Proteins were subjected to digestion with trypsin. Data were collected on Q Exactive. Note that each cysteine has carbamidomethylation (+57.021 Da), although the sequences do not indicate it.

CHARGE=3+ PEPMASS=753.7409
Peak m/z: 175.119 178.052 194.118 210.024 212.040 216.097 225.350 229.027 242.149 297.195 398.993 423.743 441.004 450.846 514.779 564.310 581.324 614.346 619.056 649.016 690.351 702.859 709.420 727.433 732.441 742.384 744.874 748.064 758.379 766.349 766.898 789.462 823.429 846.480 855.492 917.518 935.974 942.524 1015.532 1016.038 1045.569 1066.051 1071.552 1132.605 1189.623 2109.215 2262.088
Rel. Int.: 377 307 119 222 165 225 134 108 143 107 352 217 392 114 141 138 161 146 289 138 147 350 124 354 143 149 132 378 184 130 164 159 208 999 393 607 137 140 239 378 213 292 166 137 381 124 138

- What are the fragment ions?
  y1 (175.119) | y6 (732.441) | y7 (789.462) | y8 (846.480) | y8(2+) (423.743) | y9 (917.518) | y10 (1045.569) | y11 (1132.605) | y12 (1189.623) | y14(2+) (702.859) | y15(2+) (766.898) | y16(2+) (823.429) | y20(2+) (1015.532) | y21(2+) (1066.051) | b6 (614.346) | b7 (727.433) | b8 (855.492) | b9 (942.524) | b11(2+) (564.310) | y10-NH3(2+) (514.779) | y15-NH3(2+) (758.379) | y18-NH3(2+) (935.974) | b7-H2O (709.420) | prec-NH3(3+) (748.064) | internal QS (216.097) | internal LQ (242.149) | y20(2+) iso1 (1016.038)

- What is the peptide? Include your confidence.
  {"KTAAELLQSQGSQAGGSQTLKR": "99%"}

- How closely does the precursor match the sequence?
  Taking 753.7399 as the calculated m/z, the error equals +1.3 ppm.

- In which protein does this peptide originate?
  Septin-6 (SEPTIN6, Q14141, Homo sapiens), residues 400 to 421.

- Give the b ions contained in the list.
  b6, b7, b8, b9 and b11.

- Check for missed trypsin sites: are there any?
  2 left uncut: after K1 and K21.